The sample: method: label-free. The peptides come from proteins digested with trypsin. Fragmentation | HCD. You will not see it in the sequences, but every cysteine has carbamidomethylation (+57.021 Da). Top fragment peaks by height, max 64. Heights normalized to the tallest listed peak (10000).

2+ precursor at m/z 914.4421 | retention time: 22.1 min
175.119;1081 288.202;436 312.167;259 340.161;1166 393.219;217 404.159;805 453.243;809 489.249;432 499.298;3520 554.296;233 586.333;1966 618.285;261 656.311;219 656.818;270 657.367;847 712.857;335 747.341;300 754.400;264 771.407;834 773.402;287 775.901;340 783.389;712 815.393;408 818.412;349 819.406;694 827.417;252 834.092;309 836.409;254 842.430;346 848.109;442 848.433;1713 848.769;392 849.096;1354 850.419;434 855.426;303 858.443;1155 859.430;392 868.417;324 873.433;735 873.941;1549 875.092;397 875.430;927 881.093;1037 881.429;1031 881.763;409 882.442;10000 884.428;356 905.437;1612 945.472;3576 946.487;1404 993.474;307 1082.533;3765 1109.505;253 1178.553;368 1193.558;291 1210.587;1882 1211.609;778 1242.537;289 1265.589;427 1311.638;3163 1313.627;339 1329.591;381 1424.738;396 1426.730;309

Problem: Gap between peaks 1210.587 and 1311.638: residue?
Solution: Gap 101.051: threonine (T), residue mass 101.048.

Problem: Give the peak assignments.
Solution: 882.44 precursor-CH4SO++, 1082.53 y10+, 945.47 y9+, 499.30 y4+, 1311.64 y12+, 586.33 y5+, 1210.59 y11+, 905.44 precursor-H2O++, 340.16 b5-CH4SO+, 858.44 y8+, 175.12 y1+, 657.37 y6+, 771.41 y7+, 453.24 b6-CH4SO+, 404.16 b5+, 819.41 b9-CH4SO+, 850.42 y16++, 1265.59 b14-CH4SO+, 1424.74 y13+, 1329.59 b14+, 1178.55 b13-CH4SO+, 818.41 y16-CH4SO++, 712.86 y13++, 993.47 b11-CH4SO+, 1193.56 y11-NH3+, 1242.54 b13+, 656.82 y12++ isotope, 618.29 b7+, 554.30 b7-CH4SO+, 656.31 y12++

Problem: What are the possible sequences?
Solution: AGAGM[Oxidation]ITQHSSNASPINR
Conf.: 0.99